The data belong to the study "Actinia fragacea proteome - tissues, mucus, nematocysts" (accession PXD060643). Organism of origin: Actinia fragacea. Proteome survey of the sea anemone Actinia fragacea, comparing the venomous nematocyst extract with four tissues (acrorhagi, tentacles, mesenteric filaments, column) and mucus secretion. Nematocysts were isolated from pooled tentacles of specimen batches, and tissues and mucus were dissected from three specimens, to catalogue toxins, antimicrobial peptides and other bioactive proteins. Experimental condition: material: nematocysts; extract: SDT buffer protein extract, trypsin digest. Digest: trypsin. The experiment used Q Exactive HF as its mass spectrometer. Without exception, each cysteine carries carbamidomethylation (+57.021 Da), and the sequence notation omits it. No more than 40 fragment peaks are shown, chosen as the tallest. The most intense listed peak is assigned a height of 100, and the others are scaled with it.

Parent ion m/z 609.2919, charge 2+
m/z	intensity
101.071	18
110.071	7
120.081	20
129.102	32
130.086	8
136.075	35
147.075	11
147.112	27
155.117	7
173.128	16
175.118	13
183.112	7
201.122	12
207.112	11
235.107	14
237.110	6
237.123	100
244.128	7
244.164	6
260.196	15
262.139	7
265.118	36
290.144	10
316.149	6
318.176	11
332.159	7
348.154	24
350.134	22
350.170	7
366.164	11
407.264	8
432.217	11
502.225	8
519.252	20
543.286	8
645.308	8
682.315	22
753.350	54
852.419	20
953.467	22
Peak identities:
ion	m/z
y1	147.112
y3	318.176
y4	432.217
y5	519.252
y6	682.315
y7	753.350
y8	852.419
y9	953.467
b2	265.118
b3	366.164
y1-H2O	129.102
y1-NH3	130.086
y5-NH3	502.225
b3-H2O	348.154
a2	237.123
int(TV-CO)	173.128
int(TV-H2O)	183.112
int(TV)	201.122
int(AY-CO)	207.112
int(AY)	235.107
immonium Y	136.075
Best match: TYTVAYSNNGK, very high
PTMs: none; Error: -2.6 ppm; Matched intensity: 72%; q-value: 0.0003; Neutral mass: 1216.569 Da; Order taken from the database: T1-Y2, N9-G10